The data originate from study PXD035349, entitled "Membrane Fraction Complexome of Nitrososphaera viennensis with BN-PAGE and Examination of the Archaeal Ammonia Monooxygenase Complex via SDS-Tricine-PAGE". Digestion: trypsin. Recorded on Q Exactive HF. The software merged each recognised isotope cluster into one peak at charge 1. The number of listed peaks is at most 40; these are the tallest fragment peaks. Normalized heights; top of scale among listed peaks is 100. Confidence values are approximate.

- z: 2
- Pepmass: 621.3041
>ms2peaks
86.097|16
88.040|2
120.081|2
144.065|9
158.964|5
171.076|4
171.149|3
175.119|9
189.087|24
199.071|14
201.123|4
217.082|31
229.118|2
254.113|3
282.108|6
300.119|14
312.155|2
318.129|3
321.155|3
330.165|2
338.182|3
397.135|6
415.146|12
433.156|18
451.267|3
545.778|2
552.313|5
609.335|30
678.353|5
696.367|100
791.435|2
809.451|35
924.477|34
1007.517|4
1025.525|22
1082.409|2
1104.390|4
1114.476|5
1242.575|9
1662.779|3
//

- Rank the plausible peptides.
  DTTDISGTLYR
Est. probability: 99%

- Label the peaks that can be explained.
  y6: 696.367
y7: 809.451
y8: 924.477
b2: 217.082
y5: 609.335
a2: 189.087
y9: 1025.525
b4: 433.156
L/I immonium: 86.097
b3-18: 300.119
b2-18: 199.071
b4-18: 415.146
y1: 175.119
y6-18: 678.353
y4: 552.313
y9-18: 1007.517
int(IS): 201.123
y2: 338.182
b3: 318.129
y2-17: 321.155
y3: 451.267
int(TDI-18): 312.155
a1: 88.040
y7-18: 791.435
int(DI): 229.118
int(TDI): 330.165

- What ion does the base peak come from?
  Assignment for m/z 696.367: y6, i.e. the last 6 residues (SGTLYR), charge 1+.

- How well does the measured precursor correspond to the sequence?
  The error is +0.1 ppm relative to the theoretical m/z of 621.3040.

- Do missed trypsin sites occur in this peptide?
  Zero.